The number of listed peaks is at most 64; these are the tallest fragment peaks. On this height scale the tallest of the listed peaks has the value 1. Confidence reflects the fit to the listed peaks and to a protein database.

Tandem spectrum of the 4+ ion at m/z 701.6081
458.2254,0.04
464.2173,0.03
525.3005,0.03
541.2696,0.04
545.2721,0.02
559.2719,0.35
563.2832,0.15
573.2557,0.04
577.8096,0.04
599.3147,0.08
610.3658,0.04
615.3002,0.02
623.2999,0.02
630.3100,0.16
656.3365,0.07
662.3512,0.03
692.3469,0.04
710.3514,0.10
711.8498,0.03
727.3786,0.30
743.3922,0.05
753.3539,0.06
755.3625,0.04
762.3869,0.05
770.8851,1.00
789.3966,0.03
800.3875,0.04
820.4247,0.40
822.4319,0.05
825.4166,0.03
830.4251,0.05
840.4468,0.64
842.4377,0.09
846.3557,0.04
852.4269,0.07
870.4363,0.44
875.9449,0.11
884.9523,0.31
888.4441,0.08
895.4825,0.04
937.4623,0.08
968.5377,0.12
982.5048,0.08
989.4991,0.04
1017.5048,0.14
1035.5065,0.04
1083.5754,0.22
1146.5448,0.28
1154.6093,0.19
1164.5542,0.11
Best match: EPVKYGDVFEVSGELADKPIAPEDAK
Estimated confidence: 0.90
Modified residues: none
Molecular formula: C126H195N29O43
Matched intensity: 82%
Backbone bonds with an ion: 12 of 25
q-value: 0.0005
Observed mass: 2802.403 Da
Fragment annotation:
464.22	internal-KYGD
541.27	y5-H2O
559.27	y5
577.81	y11++
599.31	b5-H2O
623.30	b11-H2O++
630.31	y6
656.34	b6-H2O
727.38	y14++
743.39	y7
762.39	y15-NH3++
770.89	y15++
820.42	y16++
822.43	y8-H2O
825.42	b15++
840.45	y8
852.43	b16-NH3++
870.44	b8-H2O
875.94	y17-H2O++
884.95	y17++
888.44	b8
968.54	y9
1017.50	b9-H2O
1035.51	b9
1083.58	y10
1146.54	b10-H2O
1154.61	y11
1164.55	b10

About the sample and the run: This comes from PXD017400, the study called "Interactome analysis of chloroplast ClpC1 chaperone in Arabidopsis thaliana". The origin of the sample is Arabidopsis thaliana. Recorded for this sample: material: rosette leaf, StrepTactin affinity eluate. The peptides come from proteins digested with trypsin. Instrument | Q Exactive.